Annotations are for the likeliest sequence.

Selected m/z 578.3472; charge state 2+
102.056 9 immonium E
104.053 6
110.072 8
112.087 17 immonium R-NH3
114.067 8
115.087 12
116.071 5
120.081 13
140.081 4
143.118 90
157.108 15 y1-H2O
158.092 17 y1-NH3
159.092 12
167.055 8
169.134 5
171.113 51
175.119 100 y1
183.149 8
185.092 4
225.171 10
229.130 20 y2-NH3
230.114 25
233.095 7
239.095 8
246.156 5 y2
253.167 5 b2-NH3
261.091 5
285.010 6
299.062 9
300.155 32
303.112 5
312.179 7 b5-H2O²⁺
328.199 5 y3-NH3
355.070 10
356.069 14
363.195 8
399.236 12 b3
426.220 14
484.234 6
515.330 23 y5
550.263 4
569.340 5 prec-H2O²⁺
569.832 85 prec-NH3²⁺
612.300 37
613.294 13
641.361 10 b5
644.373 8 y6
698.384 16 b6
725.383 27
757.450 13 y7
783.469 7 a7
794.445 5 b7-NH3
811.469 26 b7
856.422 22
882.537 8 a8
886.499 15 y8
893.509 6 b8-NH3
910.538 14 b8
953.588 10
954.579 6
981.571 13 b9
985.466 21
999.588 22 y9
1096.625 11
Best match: RLELEGLVAR
Assignment confidence: 99%
Other contenders: none found
Mods: none; Theoretical neutral mass: 1154.6772 Da; Mass error: +2.3 ppm; Explained intensity: 47%; Bond coverage: 9 of 9; Residues whose order the peaks leave open: none
Likely interfering peptide: GIEMLWNHR, charge 2, m/z 578.29; its peaks: b2 at 171.113, b3 at 300.155, y3 at 426.220, y4 at 612.300, y5 at 725.383, y6 at 856.422, y7 at 985.466

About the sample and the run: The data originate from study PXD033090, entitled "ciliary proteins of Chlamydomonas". This one is from Chlamydomonas reinhardtii. Conditions of this sample: strain: 21gr (CC-1690, mt+); genotype: wild type; material: cilia. Peptides were generated by digestion with trypsin. Note that the data were acquired on Q Exactive HF with HCD fragmentation.